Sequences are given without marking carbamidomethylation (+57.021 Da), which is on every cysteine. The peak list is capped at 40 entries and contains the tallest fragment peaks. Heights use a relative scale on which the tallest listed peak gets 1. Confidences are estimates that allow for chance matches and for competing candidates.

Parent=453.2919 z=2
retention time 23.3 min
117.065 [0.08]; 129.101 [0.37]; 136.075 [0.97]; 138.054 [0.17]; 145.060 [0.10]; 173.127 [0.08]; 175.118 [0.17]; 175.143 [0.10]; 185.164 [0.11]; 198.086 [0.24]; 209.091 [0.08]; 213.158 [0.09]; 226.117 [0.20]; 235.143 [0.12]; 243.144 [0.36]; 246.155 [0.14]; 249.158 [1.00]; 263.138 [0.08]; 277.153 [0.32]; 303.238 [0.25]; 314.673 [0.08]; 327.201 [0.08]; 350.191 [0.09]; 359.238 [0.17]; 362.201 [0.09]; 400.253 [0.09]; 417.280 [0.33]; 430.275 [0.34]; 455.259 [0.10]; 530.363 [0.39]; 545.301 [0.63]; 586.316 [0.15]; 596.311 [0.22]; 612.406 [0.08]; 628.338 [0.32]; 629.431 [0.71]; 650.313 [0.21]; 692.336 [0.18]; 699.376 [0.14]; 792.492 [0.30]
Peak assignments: 303.238 (y2 +K(me2)K), 417.280 (y3 +N), 530.363 (y4 +I), 629.431 (y5 +V), 792.492 (y6 +Y), 277.153 (b2 +LY), 129.101 (y1-H2O), 400.253 (y3-NH3), 612.406 (y5-NH3), 586.316 (b5-NH3), 249.158 (a2), 185.164 (internal-VI-CO), 213.158 (internal-VI), 235.143 (internal-YV-CO), 263.138 (internal-YV), 327.201 (internal-VIN), 136.075 (Imm-Y)
Suggested sequence: LYVINK(me2)K
ID confidence: strong
Chemical formula: C44H76N10O10
Matched intensity: 56%
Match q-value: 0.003
From protein: Large ribosomal subunit protein bL36 (rpmJ, A5FMZ9)
Organism: Flavobacterium johnsoniae

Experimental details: Taxon: Flavobacterium johnsoniae UW101. Proteolytic enzyme: trypsin. Note that the instrument was Orbitrap Fusion Lumos.